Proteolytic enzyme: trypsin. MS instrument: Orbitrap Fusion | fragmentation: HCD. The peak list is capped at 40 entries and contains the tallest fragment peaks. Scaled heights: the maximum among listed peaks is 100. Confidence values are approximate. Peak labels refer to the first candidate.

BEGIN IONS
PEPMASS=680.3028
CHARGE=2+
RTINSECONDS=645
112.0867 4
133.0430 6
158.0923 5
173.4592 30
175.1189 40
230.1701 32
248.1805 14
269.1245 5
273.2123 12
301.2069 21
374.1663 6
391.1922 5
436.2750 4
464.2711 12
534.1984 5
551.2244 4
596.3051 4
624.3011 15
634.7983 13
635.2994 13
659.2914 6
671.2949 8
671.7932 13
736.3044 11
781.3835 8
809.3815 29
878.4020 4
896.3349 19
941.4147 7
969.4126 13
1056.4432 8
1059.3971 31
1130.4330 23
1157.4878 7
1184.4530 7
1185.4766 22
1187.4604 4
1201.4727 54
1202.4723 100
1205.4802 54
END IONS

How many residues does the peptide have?
Length: 9 residues.

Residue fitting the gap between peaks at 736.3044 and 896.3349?
A difference of 160.0305 is observed; it matches cysteine (C) with carbamidomethylation, residue mass 160.0306.

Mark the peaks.
175.1189 → y1 +R
391.1922 → y3 +SE
551.2244 → y4 +C(+57.02)
736.3044 → y6 +GQ
896.3349 → y7 +C(+57.02)
1059.3971 → y8 +Y
301.2069 → b1 +(+229.16)-A
464.2711 → b2 +Y
624.3011 → b3 +C(+57.02)
809.3815 → b5 +GQ
969.4126 → b6 +C(+57.02)
1056.4432 → b7 +S
1185.4766 → b8 +E
158.0923 → y1-NH3
374.1663 → y3-NH3
534.1984 → y4-NH3
273.2123 → a1
436.2750 → a2
596.3051 → a3
781.3835 → a5
941.4147 → a6
1157.4878 → a8
671.2949 → parent-H2O^2
671.7932 → parent-NH3^2
112.0867 → R-NH3 immonium
133.0430 → C(cam) immonium
230.1701 → intact tag

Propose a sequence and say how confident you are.
1. (+229.16)-AYC(+57.02)GQC(+57.02)SER - 99%